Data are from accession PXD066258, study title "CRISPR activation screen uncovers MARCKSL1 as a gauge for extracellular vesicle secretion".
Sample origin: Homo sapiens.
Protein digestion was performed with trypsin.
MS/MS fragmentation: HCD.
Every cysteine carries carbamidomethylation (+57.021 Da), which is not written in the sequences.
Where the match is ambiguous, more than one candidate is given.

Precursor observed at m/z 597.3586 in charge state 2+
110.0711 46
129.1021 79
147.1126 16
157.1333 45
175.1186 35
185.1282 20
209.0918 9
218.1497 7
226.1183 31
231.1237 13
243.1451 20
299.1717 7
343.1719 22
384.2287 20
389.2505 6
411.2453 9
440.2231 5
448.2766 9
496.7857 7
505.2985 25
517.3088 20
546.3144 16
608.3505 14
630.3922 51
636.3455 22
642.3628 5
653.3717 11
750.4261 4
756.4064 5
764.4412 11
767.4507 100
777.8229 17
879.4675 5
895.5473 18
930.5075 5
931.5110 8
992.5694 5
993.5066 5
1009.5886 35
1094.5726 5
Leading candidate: AINKHIQTLR - 99%
PTMs: none
Matched intensity: 62%
Backbone bonds with an ion: 7 of 9
Taxon: Escherichia coli
Peptide ends: one end was not made by the enzyme
Residues whose order the peaks leave open: A1-I2, T8-L9
Ions assigned: y6 (767.4507); y5 (630.3922); immonium H (110.0711); a2 (157.1333); y8 (1009.5886); y1 (175.1186); y8^2 (505.2985); int(NK) (243.1451); y4 (517.3088); y6^2 (384.2287); b2 (185.1282); y7 (895.5473); b5-H2O (546.3144); y7^2 (448.2766); y8-NH3^2 (496.7857); b3 (299.1717); y3 (389.2505); y8-NH3 (992.5694); y6-NH3 (750.4261)